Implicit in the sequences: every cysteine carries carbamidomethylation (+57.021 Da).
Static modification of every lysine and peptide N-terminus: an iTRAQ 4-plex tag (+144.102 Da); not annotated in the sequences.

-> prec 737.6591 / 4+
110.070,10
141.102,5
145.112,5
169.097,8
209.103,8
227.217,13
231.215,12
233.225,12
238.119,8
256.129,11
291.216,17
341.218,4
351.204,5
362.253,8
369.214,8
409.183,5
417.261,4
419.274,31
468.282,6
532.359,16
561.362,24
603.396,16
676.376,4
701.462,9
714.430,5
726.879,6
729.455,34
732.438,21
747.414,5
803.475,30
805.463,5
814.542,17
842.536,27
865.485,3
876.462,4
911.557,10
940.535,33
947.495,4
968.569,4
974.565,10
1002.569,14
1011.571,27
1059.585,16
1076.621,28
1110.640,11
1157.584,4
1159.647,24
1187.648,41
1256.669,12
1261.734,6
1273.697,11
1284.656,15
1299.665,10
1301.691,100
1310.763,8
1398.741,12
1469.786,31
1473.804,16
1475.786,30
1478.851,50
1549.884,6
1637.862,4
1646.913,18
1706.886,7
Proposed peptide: SGKPAICGQNPAPASLVAHAEAIGAK, probability 99%
Mods: only the fixed ones
Molecular formula: C120[13C]9H215N36[15N]3O37S
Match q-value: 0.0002
Residues the ladder does not order: S1-K3, P4-A5, P13-A14, S15-L16
What each peak is:
m/z 110.070: imm H
m/z 141.102: internal-PA-CO
m/z 169.097: internal-PA
m/z 209.103: internal-AH
m/z 238.119: internal-PAS-H2O
m/z 256.129: internal-PAS
m/z 291.216: y1
m/z 362.253: y2
m/z 369.214: internal-PASL
m/z 409.183: internal-AHAE
m/z 419.274: y3
m/z 468.282: internal-PASLV
m/z 532.359: y4
m/z 561.362: b3
m/z 603.396: y5
m/z 714.430: y6-H2O
m/z 726.879: b12-NH3^2+
m/z 729.455: b5
m/z 732.438: y6
m/z 803.475: y7
m/z 814.542: a6
m/z 842.536: b6
m/z 940.535: y8
m/z 974.565: a7
m/z 1002.569: b7
m/z 1011.571: y9
m/z 1059.585: b8
m/z 1110.640: y10
m/z 1159.647: a9
m/z 1187.648: b9
m/z 1256.669: b23-NH3^2+
m/z 1273.697: a10
m/z 1284.656: b10-NH3
m/z 1301.691: b10
m/z 1310.763: y12
m/z 1398.741: b11
m/z 1469.786: b12
m/z 1478.851: y14
m/z 1549.884: y15
m/z 1637.862: b14
m/z 1706.886: b15-H2O

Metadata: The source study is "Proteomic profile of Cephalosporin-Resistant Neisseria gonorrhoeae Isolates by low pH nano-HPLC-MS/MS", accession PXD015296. Material from Neisseria gonorrhoeae was analysed. Experimental condition: material: cells; medium: GC agar; time: 20 h growth; extract: whole-cell lysate, tryptic peptides; itraq channels: reference strain ATCC 49226 (114) and three cephalosporin-resistant clinical isolates (115, 116, 117). The peptides come from proteins digested with trypsin. Source instrument: Q Exactive.